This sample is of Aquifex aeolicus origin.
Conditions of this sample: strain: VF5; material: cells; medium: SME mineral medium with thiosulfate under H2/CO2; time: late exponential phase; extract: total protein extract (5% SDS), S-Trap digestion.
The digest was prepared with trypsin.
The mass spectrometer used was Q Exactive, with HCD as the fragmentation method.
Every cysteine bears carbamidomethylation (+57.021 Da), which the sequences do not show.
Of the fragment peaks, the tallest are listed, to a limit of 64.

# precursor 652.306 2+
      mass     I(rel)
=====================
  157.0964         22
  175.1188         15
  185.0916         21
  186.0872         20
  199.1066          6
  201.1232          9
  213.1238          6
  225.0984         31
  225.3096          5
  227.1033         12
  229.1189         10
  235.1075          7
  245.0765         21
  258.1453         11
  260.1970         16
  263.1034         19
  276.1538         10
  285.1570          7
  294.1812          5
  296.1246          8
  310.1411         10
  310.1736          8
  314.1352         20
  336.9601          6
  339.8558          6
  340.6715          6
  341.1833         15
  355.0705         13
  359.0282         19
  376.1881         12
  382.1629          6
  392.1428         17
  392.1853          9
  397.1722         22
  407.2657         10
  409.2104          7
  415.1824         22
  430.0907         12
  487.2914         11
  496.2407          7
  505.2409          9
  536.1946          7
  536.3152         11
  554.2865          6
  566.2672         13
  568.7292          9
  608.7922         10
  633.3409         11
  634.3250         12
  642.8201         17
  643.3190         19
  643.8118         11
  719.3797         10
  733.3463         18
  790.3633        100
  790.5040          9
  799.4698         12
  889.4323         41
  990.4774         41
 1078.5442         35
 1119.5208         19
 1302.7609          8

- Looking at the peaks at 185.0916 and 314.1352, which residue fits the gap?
  The match is glutamate (E): gap 129.0436, residue mass 129.0426.

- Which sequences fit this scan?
  SPETVGGNCLNR
Conf.: 99%

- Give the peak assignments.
  y1 (175.1188) | y6 (733.3463) | y7 (790.3633) | y8 (889.4323) | y9 (990.4774) | y10 (1119.5208) | y11^2 (608.7922) | b2 (185.0916) | b3 (314.1352) | b4 (415.1824) | b3-18 (296.1246) | b4-18 (397.1722) | b5-18 (496.2407) | a2 (157.0964) | TVG internal (258.1453)

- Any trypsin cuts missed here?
  There are none.